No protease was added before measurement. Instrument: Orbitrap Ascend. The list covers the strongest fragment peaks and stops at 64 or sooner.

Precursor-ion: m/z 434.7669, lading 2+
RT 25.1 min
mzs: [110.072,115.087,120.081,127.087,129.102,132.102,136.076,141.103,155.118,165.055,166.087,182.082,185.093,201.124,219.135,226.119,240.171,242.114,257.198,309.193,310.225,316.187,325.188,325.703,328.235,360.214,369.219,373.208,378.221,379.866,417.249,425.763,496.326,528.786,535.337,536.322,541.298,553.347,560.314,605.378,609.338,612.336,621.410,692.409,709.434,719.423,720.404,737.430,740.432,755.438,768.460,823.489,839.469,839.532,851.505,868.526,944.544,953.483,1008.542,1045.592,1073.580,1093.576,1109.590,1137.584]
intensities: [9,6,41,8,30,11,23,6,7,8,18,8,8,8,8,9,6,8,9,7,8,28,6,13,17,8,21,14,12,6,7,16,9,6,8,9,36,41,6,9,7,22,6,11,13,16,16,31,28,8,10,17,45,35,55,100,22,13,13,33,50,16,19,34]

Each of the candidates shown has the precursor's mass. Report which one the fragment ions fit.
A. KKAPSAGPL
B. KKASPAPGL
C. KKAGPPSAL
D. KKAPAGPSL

D
The number of matched b and y ions is 8 for A, 8 for B, 8 for C and 14 for D.

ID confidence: firm
Peak assignments:
y1 132.10
y2-H2O 201.12
y2 219.14
internal PAG 226.12
b2-NH3 240.17
internal GPS 242.11
b2 257.20
b3-H2O 310.23
y3 316.19
b7++ 325.70
b3 328.24
b8-H2O++ 360.21
b8++ 369.22
y4 373.21
precursor-H2O++ 425.76
b5 496.33
b6-H2O 535.34
b6-NH3 536.32
y6 541.30
b6 553.35
y7 612.34
a8 709.43
b8-H2O 719.42
b8-NH3 720.40
b8 737.43
y8 740.43
precursor 868.53